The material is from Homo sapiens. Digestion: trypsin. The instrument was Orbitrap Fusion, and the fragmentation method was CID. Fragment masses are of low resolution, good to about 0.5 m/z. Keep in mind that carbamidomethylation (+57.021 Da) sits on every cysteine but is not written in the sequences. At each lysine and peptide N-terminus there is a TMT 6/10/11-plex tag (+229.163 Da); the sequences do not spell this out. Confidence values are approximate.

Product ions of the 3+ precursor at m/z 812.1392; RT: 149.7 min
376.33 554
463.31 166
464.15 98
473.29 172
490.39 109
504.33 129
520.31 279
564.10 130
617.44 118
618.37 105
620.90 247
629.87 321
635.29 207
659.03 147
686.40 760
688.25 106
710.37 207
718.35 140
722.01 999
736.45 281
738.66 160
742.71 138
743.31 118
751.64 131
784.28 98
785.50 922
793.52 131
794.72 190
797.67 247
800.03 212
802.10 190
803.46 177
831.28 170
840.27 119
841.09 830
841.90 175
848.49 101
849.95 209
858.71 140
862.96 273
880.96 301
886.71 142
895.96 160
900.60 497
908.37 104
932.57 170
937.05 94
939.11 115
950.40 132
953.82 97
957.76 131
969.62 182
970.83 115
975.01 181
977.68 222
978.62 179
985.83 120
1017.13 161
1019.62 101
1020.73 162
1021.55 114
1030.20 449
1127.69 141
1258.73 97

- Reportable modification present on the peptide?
  None to report.

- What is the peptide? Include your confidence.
  NPFFLEPAIIITITDGSK, almost certain, 99%

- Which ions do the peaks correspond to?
  376.33 [y1]; 463.31 [y2]; 520.31 [y3]; 629.87 [b9^2]; 635.29 [y4]; 686.40 [b10^2]; 718.35 [b4-NH3 or y5-H2O]; 736.45 [y5]; 743.31 [b11^2]; 793.52 [b12^2]; 841.09 [b13-H2O^2]; 848.49 [b5]; 900.60 [b14^2]; 932.57 [y7-H2O]; 950.40 [y7]; 977.68 [b6 or b16-H2O^2]; 1030.20 [b17^2]; 1127.69 [b8-H2O]; 1258.73 [b9]

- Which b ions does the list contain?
  b5, b9, b10, b11, b12, b14 and b17.

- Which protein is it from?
  Integrator complex subunit 6 (INTS6, Q9UL03), residues 116 to 133.

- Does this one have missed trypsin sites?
  There are none.